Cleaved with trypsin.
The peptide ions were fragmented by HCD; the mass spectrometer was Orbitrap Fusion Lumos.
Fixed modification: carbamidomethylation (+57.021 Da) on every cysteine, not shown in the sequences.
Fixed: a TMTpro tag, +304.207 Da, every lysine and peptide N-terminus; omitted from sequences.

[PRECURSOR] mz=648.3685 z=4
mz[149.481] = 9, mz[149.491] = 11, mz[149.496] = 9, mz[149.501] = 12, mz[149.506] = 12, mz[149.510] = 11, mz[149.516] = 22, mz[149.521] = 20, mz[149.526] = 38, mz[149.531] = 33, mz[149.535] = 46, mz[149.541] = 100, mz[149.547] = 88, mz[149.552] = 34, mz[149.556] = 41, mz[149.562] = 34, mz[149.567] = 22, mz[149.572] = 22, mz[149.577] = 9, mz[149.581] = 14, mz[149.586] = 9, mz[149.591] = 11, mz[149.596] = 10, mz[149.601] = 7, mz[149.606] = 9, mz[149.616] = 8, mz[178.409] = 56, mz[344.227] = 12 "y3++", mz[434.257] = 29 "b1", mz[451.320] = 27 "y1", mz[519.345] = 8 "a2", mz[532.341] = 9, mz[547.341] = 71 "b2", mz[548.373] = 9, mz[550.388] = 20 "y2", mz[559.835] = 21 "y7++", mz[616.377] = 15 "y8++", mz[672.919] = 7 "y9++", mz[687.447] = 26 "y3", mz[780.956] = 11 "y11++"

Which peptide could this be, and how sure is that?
{"EIPNGNTSELIFNAVHVK": 0.99}